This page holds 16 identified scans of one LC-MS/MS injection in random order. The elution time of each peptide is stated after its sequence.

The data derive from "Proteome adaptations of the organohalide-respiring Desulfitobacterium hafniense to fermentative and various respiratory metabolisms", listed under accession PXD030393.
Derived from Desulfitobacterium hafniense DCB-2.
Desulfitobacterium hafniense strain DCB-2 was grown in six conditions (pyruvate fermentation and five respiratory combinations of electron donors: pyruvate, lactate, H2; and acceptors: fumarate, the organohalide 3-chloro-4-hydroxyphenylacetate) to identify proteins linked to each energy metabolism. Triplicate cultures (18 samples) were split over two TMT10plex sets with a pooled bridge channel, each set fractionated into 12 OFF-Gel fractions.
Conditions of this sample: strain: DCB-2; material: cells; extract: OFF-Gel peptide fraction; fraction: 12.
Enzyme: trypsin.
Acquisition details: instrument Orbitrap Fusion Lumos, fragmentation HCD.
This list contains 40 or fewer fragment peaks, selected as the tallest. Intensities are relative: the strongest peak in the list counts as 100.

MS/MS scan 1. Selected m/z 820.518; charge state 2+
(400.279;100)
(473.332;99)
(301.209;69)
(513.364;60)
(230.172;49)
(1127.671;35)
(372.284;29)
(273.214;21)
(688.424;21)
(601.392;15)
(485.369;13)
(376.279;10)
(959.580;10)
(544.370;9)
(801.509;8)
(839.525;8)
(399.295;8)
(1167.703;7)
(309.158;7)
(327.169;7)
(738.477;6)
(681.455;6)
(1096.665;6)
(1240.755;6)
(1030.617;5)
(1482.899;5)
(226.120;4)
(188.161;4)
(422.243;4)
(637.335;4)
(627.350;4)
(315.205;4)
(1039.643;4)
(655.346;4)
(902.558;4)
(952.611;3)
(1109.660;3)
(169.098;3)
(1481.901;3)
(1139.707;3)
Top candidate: [TMT6plex]-AVLPAGTLSGAPK[TMT6plex]
Probability correct: 99%
Matched peaks:
mz,ion
169.10,PA internal
226.12,PAG internal
230.17,intact tag
273.21,a1+
301.21,b1+
327.17,PAGT internal
372.28,a2+
376.28,y1+
400.28,b2+
473.33,y2+
485.37,a3+
513.36,b3+
544.37,y3+
601.39,y4+
681.46,b5+
688.42,y5+
738.48,b6+
801.51,y6+
839.53,b7+
902.56,y7+
952.61,b8+
959.58,y8+
1030.62,y9+
1039.64,b9+
1096.67,b10+
1109.66,y10-H2O+
1127.67,y10+
1139.71,a11+
1167.70,b11+
1240.76,y11+
Recorded at 86.8 min

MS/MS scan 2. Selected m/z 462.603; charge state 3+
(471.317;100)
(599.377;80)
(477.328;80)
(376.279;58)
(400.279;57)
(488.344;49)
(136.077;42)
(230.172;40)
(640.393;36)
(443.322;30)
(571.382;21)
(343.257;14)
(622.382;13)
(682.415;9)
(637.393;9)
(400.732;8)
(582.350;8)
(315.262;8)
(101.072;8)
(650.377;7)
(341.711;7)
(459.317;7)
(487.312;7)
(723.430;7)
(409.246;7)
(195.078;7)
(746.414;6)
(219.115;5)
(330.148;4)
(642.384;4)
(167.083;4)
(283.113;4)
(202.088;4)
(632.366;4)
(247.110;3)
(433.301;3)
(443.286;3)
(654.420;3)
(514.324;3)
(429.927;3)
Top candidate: [TMT6plex]-LGAQM[Oxidation]YTK[TMT6plex]
Probability correct: 99%
Matched peaks:
mz,ion
101.07,imm(Q)
136.08,imm(Y)
230.17,intact tag
315.26,a1+
343.26,b1+
376.28,y1+
400.28,b2+
443.32,a3+
459.32,y2-H2O+
471.32,b3+
477.33,y2+
571.38,a4+
582.35,b4-NH3+
599.38,b4+
622.38,y3-H2O+
640.39,y3+
682.42,b5-CH4SO+
723.43,y4-CH4SO+
746.41,b5+
Recorded at 67.2 min

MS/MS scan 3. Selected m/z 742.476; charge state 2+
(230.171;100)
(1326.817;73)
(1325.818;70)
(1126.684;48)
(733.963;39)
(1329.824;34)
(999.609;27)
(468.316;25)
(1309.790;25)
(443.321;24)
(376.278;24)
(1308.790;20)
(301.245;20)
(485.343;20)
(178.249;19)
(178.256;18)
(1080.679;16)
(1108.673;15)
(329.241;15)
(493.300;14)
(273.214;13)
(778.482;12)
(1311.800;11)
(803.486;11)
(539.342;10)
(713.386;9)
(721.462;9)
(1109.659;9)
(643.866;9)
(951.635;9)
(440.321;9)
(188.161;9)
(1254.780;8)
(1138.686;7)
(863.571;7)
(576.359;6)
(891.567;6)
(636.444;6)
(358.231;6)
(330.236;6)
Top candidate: [TMT6plex]-VRPVGGIAEK[TMT6plex]
Probability correct: 99%
Matched peaks:
mz,ion
230.17,intact tag
301.25,a1+
329.24,b1+
376.28,y1+
468.32,b2-NH3+
485.34,b2+
576.36,y3+
721.46,b5-NH3+
733.96,precursor-NH3++
778.48,b6-NH3+
803.49,y6+
891.57,b7-NH3+
999.61,y8+
1080.68,a9+
1108.67,b9+
1138.69,y9-NH3+
Recorded at 64.6 min

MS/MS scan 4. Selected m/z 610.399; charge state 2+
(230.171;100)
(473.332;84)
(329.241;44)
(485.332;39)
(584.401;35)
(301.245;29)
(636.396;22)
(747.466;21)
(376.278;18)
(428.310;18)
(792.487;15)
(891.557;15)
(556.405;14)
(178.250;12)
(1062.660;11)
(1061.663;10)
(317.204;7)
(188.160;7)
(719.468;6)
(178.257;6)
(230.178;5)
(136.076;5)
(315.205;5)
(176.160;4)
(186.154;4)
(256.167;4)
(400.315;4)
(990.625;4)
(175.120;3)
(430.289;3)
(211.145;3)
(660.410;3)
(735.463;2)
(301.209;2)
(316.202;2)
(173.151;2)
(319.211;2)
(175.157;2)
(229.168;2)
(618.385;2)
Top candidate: [TMT6plex]-VVGVYPK[TMT6plex]
Probability correct: 90%
Matched peaks:
mz,ion
136.08,imm(Y)
230.17,intact tag
256.17,VGV internal
301.25,a1+
329.24,b1+
376.28,y1+
400.32,a2+
428.31,b2+
473.33,y2+
485.33,b3+
556.41,a4+
584.40,b4+
618.39,y3-H2O+
636.40,y3+
719.47,a5+
735.46,y4+
747.47,b5+
792.49,y5+
891.56,y6+
Recorded at 78.8 min

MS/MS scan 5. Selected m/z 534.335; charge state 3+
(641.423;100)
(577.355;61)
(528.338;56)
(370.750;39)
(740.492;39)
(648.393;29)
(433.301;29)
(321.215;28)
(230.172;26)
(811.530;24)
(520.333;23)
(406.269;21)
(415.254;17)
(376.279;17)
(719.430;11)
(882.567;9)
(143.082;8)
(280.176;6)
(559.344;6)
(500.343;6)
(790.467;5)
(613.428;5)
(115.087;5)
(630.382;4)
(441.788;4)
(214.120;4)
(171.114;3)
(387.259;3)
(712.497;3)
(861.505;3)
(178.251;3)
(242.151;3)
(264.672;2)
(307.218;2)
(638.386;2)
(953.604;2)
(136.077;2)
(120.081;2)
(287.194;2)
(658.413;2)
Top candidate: [TMT6plex]-GQLLVAAAAGSGK[TMT6plex]
Probability correct: 99%
Matched peaks:
mz,ion
115.09,AA-CO internal
143.08,AA internal
171.11,VA internal
214.12,AAA internal
230.17,intact tag
242.15,QL internal
280.18,y4-H2O++
287.19,b1+
376.28,y1+
387.26,a2+
415.25,b2+
433.30,y2+
500.34,a3+
520.33,y3+
528.34,b3+
559.34,y4-H2O+
577.36,y4+
613.43,a4+
630.38,y5-H2O+
641.42,b4+
648.39,y5+
712.50,a5+
719.43,y6+
740.49,b5+
790.47,y7+
811.53,b6+
861.51,y8+
882.57,b7+
953.60,b8+
Recorded at 86.1 min

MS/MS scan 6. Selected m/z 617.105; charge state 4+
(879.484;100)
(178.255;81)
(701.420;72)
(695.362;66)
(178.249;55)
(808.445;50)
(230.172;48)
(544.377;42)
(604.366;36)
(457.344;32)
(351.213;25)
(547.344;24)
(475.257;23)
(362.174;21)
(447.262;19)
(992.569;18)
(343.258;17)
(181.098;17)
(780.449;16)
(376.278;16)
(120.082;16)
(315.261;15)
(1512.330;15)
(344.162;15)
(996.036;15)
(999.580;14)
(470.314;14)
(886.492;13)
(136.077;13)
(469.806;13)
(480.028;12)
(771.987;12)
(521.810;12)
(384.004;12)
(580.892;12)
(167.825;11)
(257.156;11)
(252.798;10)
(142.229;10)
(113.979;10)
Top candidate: [TMT6plex]-GYTSGLAIPTYIINAPGGGGK[TMT6plex]
Probability correct: 99%
Matched peaks:
mz,ion
136.08,imm(Y)
230.17,intact tag
344.16,PTY-H2O internal
351.21,y6++
362.17,PTY internal
376.28,y1+
475.26,IPTY internal
547.34,y4+
604.37,y5+
695.36,b5+
701.42,y6+
780.45,a6+
808.45,b6+
879.48,b7+
992.57,b8+
999.58,y9+
Recorded at 109.6 min

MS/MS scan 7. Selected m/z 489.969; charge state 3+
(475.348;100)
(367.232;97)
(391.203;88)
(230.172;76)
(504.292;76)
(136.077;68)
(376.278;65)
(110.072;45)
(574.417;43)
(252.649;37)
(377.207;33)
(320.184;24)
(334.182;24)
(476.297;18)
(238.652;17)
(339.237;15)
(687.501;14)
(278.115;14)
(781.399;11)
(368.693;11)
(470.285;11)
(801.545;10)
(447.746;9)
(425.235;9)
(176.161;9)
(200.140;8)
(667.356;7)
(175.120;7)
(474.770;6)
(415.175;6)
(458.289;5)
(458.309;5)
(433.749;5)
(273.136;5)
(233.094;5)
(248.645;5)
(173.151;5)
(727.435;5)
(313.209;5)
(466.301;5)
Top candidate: [TMT6plex]-HHYNLVVK[TMT6plex]
Probability correct: 99%
Matched peaks:
mz,ion
110.07,imm(H)
136.08,imm(Y)
230.17,intact tag
252.65,b2++
278.12,YN internal
334.18,b3++
339.24,a1+
367.23,b1+
376.28,y1+
391.20,b4++
415.18,HYN internal
447.75,b5++
475.35,y2+
476.30,a2+
504.29,b2+
574.42,y3+
667.36,b3+
687.50,y4+
781.40,b4+
801.55,y5+
Recorded at 59.2 min

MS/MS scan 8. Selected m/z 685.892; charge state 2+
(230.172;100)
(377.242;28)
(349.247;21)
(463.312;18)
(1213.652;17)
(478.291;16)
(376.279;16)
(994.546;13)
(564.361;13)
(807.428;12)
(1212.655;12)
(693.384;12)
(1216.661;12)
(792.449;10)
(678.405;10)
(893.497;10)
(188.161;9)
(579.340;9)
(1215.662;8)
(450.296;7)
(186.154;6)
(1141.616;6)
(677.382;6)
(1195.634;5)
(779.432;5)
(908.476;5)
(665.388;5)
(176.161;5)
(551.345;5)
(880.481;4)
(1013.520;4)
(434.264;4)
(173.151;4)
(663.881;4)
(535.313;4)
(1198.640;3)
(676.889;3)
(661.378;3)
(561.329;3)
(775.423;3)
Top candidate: [TMT6plex]-FTTNNTSK[TMT6plex]
Probability correct: 99%
Matched peaks:
mz,ion
230.17,intact tag
349.25,a1+
376.28,y1+
377.24,b1+
450.30,a2+
463.31,y2+
478.29,b2+
551.35,a3+
561.33,b3-H2O+
564.36,y3+
579.34,b3+
661.38,y4-NH3+
665.39,a4+
676.89,precursor-H2O++
677.38,precursor-NH3++
678.41,y4+
693.38,b4+
775.42,y5-NH3+
779.43,a5+
792.45,y5+
807.43,b5+
880.48,a6+
893.50,y6+
908.48,b6+
994.55,y7+
Recorded at 61.2 min

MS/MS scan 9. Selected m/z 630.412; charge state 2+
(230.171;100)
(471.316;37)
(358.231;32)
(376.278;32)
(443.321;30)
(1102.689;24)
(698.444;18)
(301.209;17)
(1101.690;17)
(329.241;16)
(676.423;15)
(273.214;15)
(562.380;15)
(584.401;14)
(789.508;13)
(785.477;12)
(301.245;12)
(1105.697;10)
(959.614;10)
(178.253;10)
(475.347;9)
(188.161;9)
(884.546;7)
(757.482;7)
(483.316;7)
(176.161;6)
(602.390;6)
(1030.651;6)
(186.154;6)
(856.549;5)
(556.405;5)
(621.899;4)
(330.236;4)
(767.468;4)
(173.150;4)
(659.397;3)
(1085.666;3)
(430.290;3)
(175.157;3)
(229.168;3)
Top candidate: [TMT6plex]-AGIINSVK[TMT6plex]
Probability correct: 99%
Matched peaks:
mz,ion
230.17,intact tag
273.21,a1+
301.21,b1+
330.24,a2+
358.23,b2+
376.28,y1+
443.32,a3+
471.32,b3+
475.35,y2+
556.41,a4+
562.38,y3+
584.40,b4+
621.90,precursor-NH3++
659.40,y4-NH3+
676.42,y4+
698.44,b5+
757.48,a6+
767.47,b6-H2O+
785.48,b6+
789.51,y5+
856.55,a7+
884.55,b7+
959.61,y7+
Recorded at 77.2 min

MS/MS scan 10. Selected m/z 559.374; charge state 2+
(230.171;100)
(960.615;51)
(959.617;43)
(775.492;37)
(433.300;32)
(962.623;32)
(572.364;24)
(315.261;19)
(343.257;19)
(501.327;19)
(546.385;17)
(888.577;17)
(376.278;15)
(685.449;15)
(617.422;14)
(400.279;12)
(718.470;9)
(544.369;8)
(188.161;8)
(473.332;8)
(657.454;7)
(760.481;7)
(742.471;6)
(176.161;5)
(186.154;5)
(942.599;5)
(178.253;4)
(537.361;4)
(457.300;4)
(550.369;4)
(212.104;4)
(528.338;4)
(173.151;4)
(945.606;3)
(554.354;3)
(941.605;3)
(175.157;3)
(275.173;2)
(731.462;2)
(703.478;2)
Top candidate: [TMT6plex]-LGTALGK[TMT6plex]
Probability correct: 99%
Matched peaks:
mz,ion
230.17,intact tag
315.26,a1+
343.26,b1+
376.28,y1+
400.28,b2+
433.30,y2+
473.33,a3+
501.33,b3+
544.37,a4+
546.39,y3+
550.37,precursor-H2O++
554.35,b4-H2O+
572.36,b4+
617.42,y4+
657.45,a5+
685.45,b5+
718.47,y5+
742.47,b6+
775.49,y6+
Recorded at 76.9 min

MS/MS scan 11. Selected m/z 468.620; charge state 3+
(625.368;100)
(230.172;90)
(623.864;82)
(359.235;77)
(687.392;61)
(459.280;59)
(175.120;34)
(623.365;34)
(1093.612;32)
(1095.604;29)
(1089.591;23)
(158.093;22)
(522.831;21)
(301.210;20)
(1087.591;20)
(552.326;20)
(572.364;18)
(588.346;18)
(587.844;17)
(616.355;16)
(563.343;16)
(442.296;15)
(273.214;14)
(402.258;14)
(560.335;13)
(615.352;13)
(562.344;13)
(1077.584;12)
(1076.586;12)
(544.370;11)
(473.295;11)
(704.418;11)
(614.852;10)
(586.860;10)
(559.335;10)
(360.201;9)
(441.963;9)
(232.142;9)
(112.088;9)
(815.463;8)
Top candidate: [TMT6plex]-ATGIDK[TMT6plex]QGR
Probability correct: 99%
Matched peaks:
mz,ion
112.09,imm(R-NH3)
158.09,y1-NH3+
175.12,y1+
230.17,intact tag
232.14,y2+
273.21,a1+
301.21,b1+
359.24,y4++
360.20,y3+
402.26,b2+
459.28,b3+
473.30,y6++
522.83,b6++
544.37,a4+
552.33,y8++
572.36,b4+
586.86,b7++
687.39,b5+
815.46,y5-NH3+
Recorded at 51.5 min

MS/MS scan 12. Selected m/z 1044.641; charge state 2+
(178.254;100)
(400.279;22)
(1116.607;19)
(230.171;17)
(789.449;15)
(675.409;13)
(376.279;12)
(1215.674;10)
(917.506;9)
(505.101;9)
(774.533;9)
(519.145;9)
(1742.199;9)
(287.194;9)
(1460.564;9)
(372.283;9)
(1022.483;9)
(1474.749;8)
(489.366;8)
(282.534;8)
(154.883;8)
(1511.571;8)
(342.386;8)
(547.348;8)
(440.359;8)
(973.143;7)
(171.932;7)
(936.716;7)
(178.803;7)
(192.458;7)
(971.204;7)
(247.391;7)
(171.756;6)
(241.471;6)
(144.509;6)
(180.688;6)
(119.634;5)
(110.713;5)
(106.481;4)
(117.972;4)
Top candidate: [TMT6plex]-GIFQNQQAVVTALIK[TMT6plex]
Probability correct: 99%
Matched peaks:
mz,ion
230.17,intact tag
287.19,b1+
372.28,a2+
376.28,y1+
400.28,b2+
489.37,y2+
547.35,b3+
675.41,b4+
774.53,y5+
789.45,b5+
917.51,b6+
1116.61,b8+
1215.67,b9+
Recorded at 113.6 min

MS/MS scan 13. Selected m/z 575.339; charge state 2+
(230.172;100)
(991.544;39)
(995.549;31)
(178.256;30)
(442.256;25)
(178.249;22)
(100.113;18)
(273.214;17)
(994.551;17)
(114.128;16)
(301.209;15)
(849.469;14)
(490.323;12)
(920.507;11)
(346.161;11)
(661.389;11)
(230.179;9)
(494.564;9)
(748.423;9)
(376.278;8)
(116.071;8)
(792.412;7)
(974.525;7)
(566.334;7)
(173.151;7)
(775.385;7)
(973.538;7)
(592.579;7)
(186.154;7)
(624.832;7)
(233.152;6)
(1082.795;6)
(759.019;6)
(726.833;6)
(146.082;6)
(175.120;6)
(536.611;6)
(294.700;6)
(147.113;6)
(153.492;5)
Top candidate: [TMT6plex]-ATSGNNK[TMT6plex]
Probability correct: 98%
Matched peaks:
mz,ion
230.17,intact tag
273.21,a1+
301.21,b1+
376.28,y1+
490.32,y2+
566.33,precursor-H2O++
661.39,y4+
748.42,y5+
849.47,y6+
Recorded at 41.2 min

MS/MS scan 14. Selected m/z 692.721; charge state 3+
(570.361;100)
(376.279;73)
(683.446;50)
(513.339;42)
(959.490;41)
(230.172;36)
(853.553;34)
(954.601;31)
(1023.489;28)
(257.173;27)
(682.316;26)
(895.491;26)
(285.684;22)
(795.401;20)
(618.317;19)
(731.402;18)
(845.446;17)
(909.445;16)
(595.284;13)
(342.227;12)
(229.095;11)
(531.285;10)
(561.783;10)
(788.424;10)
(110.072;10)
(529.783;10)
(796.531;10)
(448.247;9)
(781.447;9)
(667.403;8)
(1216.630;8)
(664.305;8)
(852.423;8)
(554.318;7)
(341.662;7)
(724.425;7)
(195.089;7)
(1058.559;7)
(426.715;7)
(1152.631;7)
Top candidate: [TMT6plex]-M[Oxidation]AM[Oxidation]SLGGNVTGLLGHK[TMT6plex]
Probability correct: 99%
Matched peaks:
mz,ion
110.07,imm(H)
195.09,GH internal
229.10,GGN internal
230.17,intact tag
257.17,y2++
285.68,y3++
342.23,y4++
376.28,y1+
448.25,b2+
513.34,y2+
531.29,b3-CH4SO+
570.36,y3+
595.28,b3+
618.32,b4-CH4SO+
664.31,b4-H2O+
682.32,b4+
683.45,y4+
731.40,b5-CH4SO+
788.42,b6-CH4SO+
795.40,b5+
796.53,y5+
845.45,b7-CH4SO+
852.42,b6+
853.55,y6+
909.45,b7+
954.60,y7+
959.49,b8-CH4SO+
1023.49,b8+
1058.56,b9-CH4SO+
1216.63,b11-CH4SO+
Recorded at 85.1 min

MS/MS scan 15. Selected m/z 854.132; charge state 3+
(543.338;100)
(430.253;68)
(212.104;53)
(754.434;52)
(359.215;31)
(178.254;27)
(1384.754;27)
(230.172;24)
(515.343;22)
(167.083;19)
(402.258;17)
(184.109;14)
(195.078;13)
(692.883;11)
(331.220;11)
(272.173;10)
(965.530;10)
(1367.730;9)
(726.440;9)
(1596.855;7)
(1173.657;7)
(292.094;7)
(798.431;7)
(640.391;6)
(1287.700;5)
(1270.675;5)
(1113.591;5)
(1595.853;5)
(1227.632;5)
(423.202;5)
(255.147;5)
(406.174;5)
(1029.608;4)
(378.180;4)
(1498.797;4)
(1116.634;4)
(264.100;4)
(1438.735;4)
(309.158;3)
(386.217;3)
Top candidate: [TMT6plex]-EALPNPNPNPNGSTANK[TMT6plex]NPR
Probability correct: 99%
Matched peaks:
mz,ion
184.11,PN-CO internal
212.10,PN internal
230.17,intact tag
255.15,y2-NH3+
272.17,y2+
309.16,PNP internal
331.22,a1+
359.22,b1+
386.22,y3+
402.26,a2+
423.20,PNPN internal
430.25,b2+
515.34,a3+
543.34,b3+
640.39,b4+
692.88,y11++
726.44,a5+
754.43,b5+
798.43,y13++
965.53,b7+
1029.61,y7+
1116.63,y8+
1173.66,y9+
1270.68,y10-NH3+
1287.70,y10+
1367.73,y11-NH3+
1384.75,y11+
1498.80,y12+
1595.85,y13+
1596.86,y13+ iso1
Recorded at 62.1 min

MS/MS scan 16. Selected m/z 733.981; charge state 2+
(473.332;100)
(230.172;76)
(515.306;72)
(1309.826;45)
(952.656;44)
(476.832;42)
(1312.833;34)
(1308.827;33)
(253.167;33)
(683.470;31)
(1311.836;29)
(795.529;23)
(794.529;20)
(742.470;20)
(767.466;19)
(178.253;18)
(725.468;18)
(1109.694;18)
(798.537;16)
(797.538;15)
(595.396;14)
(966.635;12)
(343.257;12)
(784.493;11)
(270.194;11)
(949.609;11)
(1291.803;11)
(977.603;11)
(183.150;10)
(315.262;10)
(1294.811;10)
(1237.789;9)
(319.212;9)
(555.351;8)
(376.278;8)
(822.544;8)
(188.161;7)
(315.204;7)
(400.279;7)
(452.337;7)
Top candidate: [TMT6plex]-LGDIRPIPK[TMT6plex]
Probability correct: 99%
Matched peaks:
mz,ion
230.17,intact tag
270.19,IR internal
315.26,a1+
343.26,b1+
376.28,y1+
400.28,b2+
473.33,y2+
476.83,y6++
515.31,b3+
683.47,y4+
725.47,precursor-NH3++
767.47,b5-NH3+
784.49,b5+
822.54,y5-NH3+
952.66,y6+
977.60,b7-NH3+
Recorded at 80.4 min